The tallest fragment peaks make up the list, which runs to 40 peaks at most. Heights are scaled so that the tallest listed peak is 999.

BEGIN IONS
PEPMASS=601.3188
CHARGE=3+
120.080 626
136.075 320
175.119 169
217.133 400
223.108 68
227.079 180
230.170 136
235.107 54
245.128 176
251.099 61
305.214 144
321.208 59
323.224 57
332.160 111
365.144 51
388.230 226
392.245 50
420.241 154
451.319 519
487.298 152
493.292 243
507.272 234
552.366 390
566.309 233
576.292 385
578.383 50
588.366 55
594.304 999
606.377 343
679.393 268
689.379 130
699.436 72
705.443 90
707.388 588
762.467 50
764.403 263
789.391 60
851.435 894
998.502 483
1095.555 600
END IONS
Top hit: (+304.21)-DSSIPFSYNVGGVR (confident)
Bond coverage: 10 of 13
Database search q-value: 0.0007
Neutral mass: 1800.935 Da
Residues the ladder does not order: Y8-N9, G11-V13
Matched peaks: {"y1": 175.119, "y4": 388.230, "y5": 487.298, "y7": 764.403, "y8": 851.435, "y9": 998.502, "y10": 1095.555, "b1": 420.241, "b2": 507.272, "b3": 594.304, "b4": 707.388, "b3-H2O": 576.292, "b4-H2O": 689.379, "a1": 392.245, "a3": 566.309, "a4": 679.393, "internal PF-CO": 217.133, "internal FS": 235.107, "internal PF": 245.128, "internal PFS": 332.160, "internal SYN": 365.144, "immonium F": 120.080, "immonium Y": 136.075, "tag ion": 305.214}

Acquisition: The enzyme used for digestion was trypsin. Measured on Orbitrap Exploris 480. Multiply charged fragments may be listed at their singly charged m/z, since the data were charge-deconvoluted.